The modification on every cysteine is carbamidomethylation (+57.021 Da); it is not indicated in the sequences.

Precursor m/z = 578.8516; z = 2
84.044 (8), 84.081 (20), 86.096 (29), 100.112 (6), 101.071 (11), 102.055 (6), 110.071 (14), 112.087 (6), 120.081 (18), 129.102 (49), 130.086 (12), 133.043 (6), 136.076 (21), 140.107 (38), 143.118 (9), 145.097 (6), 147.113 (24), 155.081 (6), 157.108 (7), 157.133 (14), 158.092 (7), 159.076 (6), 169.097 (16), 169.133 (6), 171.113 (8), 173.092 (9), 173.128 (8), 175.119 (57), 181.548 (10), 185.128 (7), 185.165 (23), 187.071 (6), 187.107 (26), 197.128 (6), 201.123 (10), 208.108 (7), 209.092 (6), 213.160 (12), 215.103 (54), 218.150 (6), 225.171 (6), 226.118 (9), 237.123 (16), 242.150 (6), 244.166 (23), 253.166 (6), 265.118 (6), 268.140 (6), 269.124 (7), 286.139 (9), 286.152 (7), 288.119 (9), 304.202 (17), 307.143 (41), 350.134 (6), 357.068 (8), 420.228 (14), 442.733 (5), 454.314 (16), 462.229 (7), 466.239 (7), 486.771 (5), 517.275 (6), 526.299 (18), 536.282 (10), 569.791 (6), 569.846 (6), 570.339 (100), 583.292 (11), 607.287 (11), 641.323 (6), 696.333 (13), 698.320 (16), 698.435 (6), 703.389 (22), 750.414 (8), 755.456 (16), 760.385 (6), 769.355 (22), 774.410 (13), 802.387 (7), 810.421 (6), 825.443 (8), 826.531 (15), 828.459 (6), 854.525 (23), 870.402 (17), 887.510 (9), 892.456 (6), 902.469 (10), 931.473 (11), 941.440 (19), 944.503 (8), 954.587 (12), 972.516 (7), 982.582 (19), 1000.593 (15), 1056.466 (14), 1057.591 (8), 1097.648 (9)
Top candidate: RLK(prop)PFGVQR
Confidence: high
Alternatives: none
Modified residues: propionylation on K3 | Molecular formula: C53H89N17O12 | Share of listed intensity explained: 30% | Bond coverage: 7 of 8 | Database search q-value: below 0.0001 | Species: Homo sapiens | Precursor neutral mass: 1155.689 Da | Stretches of unproven order: P4-F5
Marked peaks: {"84.044": "imm. Q-NH3", "86.096": "imm. L/I", "101.071": "imm. Q", "112.087": "imm. R-NH3", "120.081": "imm. F", "157.108": "y1-H2O+", "158.092": "y1-NH3+", "175.119": "y1+", "253.166": "b2-NH3+", "286.152": "y2-NH3+", "454.314": "b3+", "569.846": "parent-H2O++", "570.339": "parent-NH3++", "698.435": "b5+", "703.389": "y6+", "755.456": "b6+", "826.531": "a7+", "854.525": "b7+", "887.510": "y7+", "954.587": "a8+", "982.582": "b8+", "1000.593": "y8+"}

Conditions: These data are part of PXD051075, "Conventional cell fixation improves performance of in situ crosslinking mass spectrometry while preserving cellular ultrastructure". The study covers Escherichia coli and Homo sapiens. The proteins underwent trypsin digestion. MS/MS on Orbitrap Eclipse, fragmentation by HCD.